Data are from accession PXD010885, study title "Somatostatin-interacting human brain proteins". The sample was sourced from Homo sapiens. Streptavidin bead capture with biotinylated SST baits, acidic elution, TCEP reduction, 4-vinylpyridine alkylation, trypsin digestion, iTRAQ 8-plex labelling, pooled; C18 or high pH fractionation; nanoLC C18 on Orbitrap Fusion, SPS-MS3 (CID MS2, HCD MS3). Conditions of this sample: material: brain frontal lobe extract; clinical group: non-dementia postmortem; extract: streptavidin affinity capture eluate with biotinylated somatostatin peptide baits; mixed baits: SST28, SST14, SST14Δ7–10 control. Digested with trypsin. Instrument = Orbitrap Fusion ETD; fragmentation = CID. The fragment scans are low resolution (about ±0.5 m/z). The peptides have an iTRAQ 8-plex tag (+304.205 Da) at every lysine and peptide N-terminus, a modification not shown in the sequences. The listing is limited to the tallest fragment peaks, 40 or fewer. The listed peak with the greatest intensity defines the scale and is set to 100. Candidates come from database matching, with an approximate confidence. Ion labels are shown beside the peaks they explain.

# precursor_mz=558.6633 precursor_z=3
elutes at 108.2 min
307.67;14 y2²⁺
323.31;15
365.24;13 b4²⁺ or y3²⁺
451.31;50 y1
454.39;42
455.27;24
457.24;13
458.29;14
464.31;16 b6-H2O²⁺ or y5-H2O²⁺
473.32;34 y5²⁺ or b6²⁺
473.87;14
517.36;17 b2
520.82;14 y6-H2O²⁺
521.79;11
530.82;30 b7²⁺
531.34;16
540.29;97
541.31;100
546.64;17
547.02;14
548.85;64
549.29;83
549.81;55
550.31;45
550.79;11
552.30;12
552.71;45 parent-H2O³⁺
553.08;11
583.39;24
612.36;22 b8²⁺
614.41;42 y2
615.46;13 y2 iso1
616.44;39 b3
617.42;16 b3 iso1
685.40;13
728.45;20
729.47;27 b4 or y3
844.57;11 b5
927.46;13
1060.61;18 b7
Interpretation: VLVLDTDYK [99%]
Matched intensity: 37% | Bond coverage: 5 of 8 | From protein: Beta-lactoglobulin (LGB, P02754) | Protein positions: 108-116 | Neutral mass: 1672.968 Da | Order taken from the database: V1-L2, L4-D5, T6-D7